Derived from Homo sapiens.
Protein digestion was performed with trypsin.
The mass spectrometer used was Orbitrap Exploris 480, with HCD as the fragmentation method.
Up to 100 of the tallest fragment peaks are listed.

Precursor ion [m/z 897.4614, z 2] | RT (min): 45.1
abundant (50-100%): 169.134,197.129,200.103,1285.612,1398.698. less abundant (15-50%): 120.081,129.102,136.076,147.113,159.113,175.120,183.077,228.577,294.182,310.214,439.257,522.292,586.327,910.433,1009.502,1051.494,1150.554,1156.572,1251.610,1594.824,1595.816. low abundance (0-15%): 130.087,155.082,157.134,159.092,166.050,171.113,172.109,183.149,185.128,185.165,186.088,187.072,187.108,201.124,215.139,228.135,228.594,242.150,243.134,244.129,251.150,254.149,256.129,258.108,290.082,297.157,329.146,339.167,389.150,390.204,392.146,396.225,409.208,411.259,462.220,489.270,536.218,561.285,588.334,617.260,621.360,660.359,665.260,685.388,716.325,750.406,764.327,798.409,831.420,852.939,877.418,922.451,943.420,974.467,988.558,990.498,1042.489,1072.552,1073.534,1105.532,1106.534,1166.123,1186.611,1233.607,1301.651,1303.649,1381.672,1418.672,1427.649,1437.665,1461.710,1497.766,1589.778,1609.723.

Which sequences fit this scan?
- AQPVIEFVC[Carbamidomethyl]EVLDFK, 99%

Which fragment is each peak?
147.113 = y1, 294.182 = y2, 409.208 = y3, 522.292 = y4, 621.360 = y5, 750.406 = y6, 910.433 = y7, 1009.502 = y8, 1156.572 = y9, 1285.612 = y10, 1398.698 = y11, 1497.766 = y12, 1594.824 = y13, 200.103 = b2, 297.157 = b3, 396.225 = b4, 129.102 = y1-H2O, 130.087 = y1-NH3, 1381.672 = y11-NH3, 852.939 = y14-H2O^2+, 183.077 = b2-NH3, 172.109 = a2, 310.214 = internal PVI, 389.150 = internal VC[Carbamidomethyl]E, 390.204 = internal IEF, 439.257 = internal PVIE, 489.270 = internal VIEF, 536.218 = internal EFVC[Carbamidomethyl], 586.327 = internal PVIEF, 685.388 = internal PVIEFV, 120.081 = F immonium, 1595.816 = y13 isotope

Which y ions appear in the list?
y1, y2, y3, y4, y5, y6, y7, y8, y9, y10, y11, y12 and y13.

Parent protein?
Protein argonaute-2 (AGO2, Q9UKV8), residues 227 to 241.

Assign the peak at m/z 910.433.
The ion y7 accounts for m/z 910.433: the last 7 residues (CEVLDFK), charge 1+.

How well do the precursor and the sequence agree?
Theoretical m/z 897.4608; mass error +0.7 ppm.